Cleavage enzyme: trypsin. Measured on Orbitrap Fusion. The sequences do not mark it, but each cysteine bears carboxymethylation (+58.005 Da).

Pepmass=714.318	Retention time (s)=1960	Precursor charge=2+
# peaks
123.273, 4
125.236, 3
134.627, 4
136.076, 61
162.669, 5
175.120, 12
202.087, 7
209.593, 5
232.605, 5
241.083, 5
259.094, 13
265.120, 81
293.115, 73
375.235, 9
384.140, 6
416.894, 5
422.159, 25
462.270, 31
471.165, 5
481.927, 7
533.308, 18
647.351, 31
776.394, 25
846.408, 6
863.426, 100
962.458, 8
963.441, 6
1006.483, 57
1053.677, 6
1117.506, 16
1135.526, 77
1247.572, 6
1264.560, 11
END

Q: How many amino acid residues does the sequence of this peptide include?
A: Peptide length = 12 residues.

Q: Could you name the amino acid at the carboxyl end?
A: Arginine, i.e. R.

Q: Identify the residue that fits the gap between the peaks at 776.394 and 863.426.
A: The observed gap, 87.032, agrees with the residue mass of serine (S), 87.032.

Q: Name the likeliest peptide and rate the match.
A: YEEE[Methyl]SENASSLR
Estimated probability: 0.90

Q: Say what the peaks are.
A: 863.426 y8, 265.120 a2, 1135.526 y10, 293.115 b2, 136.076 immonium Y, 1006.483 y9, 647.351 y6, 462.270 y4, 422.159 b3, 776.394 y7, 533.308 y5, 1117.506 y10-H2O, 259.094 int EE, 175.120 y1, 1264.560 y11, 375.235 y3, 846.408 y8-NH3, 241.083 int EE-H2O